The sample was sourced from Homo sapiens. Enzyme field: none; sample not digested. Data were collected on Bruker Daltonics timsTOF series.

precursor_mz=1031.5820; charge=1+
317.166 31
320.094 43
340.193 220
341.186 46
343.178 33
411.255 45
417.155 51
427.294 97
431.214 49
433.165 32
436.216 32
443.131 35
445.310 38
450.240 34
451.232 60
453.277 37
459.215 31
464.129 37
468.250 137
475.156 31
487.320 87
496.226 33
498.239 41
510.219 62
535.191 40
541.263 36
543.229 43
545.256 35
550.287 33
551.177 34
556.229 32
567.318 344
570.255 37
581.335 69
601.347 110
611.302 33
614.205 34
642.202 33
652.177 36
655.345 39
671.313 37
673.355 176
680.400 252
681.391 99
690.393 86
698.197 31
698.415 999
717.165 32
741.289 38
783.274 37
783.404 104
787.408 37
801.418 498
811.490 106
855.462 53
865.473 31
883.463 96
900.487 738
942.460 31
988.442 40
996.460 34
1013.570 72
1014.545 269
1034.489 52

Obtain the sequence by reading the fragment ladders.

For precursor m/z 1031.5820 and charge 1+: neutral mass 1030.575 Da.

We read the y series from the C-terminus, starting from water plus a proton (19.018):
y 487.320: +468.302 = a gap that this step does not resolve
y 601.347: +114.027 = N
y 698.415: +97.068 = P
y 811.490: +113.075 = L/I
From the final y ion to the full peptide (MH+): 220.09 = a gap that may be G + Y (this step gives no order)

The b series is read from the N-terminus and starts from a proton (1.007):
b 431.214: +430.207 = a gap that this step does not resolve
b 545.256: +114.042 = N
b 673.355: +128.099 = K
b 801.418: +128.063 = Q
b 900.487: +99.069 = V
Subtract the last b ion from the whole peptide (MH+, less water): 113.08 = L/I

These singly charged ions give only part of the sequence: (220.09 Da)LPNKQVL. I and L are not distinguished.

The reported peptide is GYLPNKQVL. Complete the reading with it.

220.09 Da is GY, whose residues add up to 220.085.
Peptide mass: 1030.581 Da (calculated).

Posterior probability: 0.99
Labelled peaks: 340.193 [internal PNK], 431.214 [b4], 453.277 [internal LPNK], 468.250 [internal PNKQ], 487.320 [y4], 545.256 [b5], 567.318 [internal PNKQV], 601.347 [y5], 655.345 [b6-H2O], 673.355 [b6], 681.391 [y6-NH3], 698.415 [y6], 783.404 [b7-H2O], 801.418 [b7], 811.490 [y7], 883.463 [b8-NH3], 900.487 [b8], 1013.570 [precursor-H2O], 1014.545 [precursor-NH3]